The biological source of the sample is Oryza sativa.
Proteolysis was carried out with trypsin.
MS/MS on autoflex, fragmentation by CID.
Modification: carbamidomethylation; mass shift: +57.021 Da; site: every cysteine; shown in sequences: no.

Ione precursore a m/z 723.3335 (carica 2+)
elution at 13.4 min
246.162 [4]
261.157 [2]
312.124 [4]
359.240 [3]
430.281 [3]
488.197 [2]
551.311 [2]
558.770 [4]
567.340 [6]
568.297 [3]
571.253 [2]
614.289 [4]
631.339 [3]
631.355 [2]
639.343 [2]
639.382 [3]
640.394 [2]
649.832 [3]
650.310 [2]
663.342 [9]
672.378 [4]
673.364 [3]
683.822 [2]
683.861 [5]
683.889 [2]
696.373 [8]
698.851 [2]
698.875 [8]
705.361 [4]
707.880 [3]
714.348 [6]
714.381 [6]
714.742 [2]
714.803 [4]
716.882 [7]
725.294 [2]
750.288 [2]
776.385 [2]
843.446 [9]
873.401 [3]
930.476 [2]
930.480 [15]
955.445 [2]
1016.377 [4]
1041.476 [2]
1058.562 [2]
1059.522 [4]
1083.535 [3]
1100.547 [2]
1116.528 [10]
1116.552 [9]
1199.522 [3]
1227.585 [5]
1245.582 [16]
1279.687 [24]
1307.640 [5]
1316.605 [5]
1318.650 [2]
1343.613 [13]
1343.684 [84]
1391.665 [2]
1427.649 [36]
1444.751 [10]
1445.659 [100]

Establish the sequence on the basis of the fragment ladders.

For the precursor at m/z 723.3335 in charge state 2+, the neutral mass is 1444.652 Da.

y ladder from the C-terminus, baseline water + proton = 19.018:
y ion 359.240: +340.222 = a stretch that the mass alone does not identify
y ion 430.281: +71.041 = A
y ion 567.340: +137.059 = H
y ion 696.373: +129.033 = E
y ion 843.446: +147.073 = F
y ion 930.480: +87.034 = S
y ion 1059.522: +129.042 = E
y ion 1116.552: +57.030 = G
y ion 1245.582: +129.030 = E
y ion 1316.605: +71.023 = A
Interval from the last y ion to the full peptide (MH+): 129.05 = E

b ladder from the N-terminus, baseline proton = 1.007:
b ion 750.288: +749.281 = a stretch that the mass alone does not identify
b ion 1016.377: +266.089 = a mass that would fit E + H

Result: EAEGESFEHA[340.222 Da], incomplete where a mass is shown.

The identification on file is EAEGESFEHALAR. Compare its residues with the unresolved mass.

340.222: LAR, 340.222 by calculation
Peptide mass: 1444.658 Da (calculated).

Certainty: 0.99
Peaks accounted for: {"1445.659": "parent+", "1245.582": "y11+", "930.480": "y8+", "843.446": "y7+", "1116.552": "y10+", "696.373": "y6+", "567.340": "y5+", "1316.605": "y12+", "1227.585": "y11-H2O+", "312.124": "b3-H2O+", "1059.522": "y9+", "1016.377": "b9+", "614.289": "y11-H2O++", "558.770": "y10++", "359.240": "y3+", "430.281": "y4+", "650.310": "y12-NH3++", "750.288": "b7+"}